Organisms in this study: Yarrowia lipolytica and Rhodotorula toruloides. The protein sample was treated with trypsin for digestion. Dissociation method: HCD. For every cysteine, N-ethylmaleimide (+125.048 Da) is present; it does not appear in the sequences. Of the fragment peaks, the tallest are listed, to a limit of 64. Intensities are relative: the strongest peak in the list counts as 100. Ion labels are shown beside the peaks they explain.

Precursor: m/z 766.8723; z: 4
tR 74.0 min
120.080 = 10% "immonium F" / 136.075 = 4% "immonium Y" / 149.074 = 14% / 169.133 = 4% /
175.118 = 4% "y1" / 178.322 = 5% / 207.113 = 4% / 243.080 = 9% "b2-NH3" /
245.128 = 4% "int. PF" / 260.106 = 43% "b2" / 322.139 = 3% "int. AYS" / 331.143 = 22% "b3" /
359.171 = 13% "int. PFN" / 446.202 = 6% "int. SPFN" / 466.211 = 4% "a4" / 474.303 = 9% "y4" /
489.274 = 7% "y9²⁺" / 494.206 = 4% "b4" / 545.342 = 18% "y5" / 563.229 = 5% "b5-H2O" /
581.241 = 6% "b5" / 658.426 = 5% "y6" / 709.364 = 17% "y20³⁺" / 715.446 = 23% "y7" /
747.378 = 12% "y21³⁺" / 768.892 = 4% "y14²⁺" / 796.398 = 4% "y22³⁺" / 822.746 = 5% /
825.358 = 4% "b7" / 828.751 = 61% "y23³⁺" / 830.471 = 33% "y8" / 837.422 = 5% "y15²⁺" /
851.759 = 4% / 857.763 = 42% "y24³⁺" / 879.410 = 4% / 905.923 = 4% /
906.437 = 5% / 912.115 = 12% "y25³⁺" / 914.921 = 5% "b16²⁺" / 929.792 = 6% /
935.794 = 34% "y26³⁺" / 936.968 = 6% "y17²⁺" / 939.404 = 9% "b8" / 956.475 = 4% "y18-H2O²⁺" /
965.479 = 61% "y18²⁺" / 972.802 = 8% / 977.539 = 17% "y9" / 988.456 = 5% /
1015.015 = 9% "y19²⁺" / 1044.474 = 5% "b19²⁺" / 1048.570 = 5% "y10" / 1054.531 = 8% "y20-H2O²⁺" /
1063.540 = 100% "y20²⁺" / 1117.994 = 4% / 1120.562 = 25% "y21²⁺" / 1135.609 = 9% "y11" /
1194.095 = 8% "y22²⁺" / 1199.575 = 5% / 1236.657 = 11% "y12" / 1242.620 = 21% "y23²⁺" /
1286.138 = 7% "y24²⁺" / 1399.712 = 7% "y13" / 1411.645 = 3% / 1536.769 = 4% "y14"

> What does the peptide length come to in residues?
Residues: 28.

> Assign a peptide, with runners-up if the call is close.
MQAYSPFNPVGAQHHYTSAFN[+0.9840]GLASIVR, 99%

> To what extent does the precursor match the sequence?
The expected m/z is 766.8738, making the error -2.0 ppm.

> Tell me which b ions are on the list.
b2, b3, b4, b5, b7, b8, b16 and b19.

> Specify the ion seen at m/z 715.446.
m/z 715.446 corresponds to y7, i.e. the last 7 residues (GLASIVR), charge 1+.

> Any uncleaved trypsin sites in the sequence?
There are none.